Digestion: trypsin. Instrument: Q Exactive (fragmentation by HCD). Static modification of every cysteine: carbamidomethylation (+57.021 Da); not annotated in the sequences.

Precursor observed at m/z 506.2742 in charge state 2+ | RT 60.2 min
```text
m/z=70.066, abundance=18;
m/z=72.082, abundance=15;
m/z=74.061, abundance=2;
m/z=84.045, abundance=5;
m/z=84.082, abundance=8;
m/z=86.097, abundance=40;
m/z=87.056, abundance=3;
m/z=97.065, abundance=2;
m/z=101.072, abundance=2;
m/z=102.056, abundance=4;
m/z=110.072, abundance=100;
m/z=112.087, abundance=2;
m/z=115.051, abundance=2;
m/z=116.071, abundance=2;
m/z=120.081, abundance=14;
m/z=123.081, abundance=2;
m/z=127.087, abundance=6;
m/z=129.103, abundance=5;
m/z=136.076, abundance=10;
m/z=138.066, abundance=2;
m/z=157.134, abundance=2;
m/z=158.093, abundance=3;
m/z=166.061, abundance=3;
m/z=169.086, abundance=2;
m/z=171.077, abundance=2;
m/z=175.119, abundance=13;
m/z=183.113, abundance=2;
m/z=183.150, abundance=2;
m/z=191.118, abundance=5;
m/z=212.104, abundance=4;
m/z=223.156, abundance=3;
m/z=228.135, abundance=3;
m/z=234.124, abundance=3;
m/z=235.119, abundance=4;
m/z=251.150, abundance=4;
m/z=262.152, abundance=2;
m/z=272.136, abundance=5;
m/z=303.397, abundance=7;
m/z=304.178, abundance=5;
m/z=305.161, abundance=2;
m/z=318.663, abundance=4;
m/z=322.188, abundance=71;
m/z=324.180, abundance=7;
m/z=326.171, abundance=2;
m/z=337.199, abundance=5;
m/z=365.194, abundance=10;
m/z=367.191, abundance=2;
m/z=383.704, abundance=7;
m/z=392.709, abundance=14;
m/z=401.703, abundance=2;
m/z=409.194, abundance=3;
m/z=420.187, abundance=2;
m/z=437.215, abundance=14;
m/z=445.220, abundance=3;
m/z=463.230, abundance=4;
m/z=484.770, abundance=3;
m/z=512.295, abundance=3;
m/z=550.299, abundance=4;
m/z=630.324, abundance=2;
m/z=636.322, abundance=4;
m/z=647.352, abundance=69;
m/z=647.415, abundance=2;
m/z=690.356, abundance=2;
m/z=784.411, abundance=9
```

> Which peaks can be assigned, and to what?
y1 +R at 175.119 | y2 +F at 322.188 | y3 +D at 437.215 | y4 +I at 550.299 | y5 +P at 647.352 | y5++ at 324.180 | y6 +H at 784.411 | y6++ at 392.709 | b1 +[+43.0058]-A at 115.051 | b2 +I at 228.135 | b3 +H at 365.194 | b6 +PID at 690.356 | y1-NH3 at 158.093 | y2-H2O at 304.178 | y2-NH3 at 305.161 | y3-NH3 at 420.187 | y5-NH3 at 630.324 | y6-H2O++ at 383.704 | a1 at 87.056 | a3 at 337.199 | int(IH-CO) at 223.156 | int(HP) at 235.119 | int(IH) at 251.150 | int(PID) at 326.171 | int(HPID) at 463.230 | imm P at 70.066 | imm L/I at 86.097 | imm H at 110.072 | imm R-NH3 at 112.087 | imm F at 120.081

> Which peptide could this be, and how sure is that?
[+43.0058]-AIHPIDFR
ID confidence: good, 90%
Other contenders: n/a

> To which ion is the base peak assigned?
The peak at m/z 110.072 is assigned to imm H, which represents the immonium ion of histidine.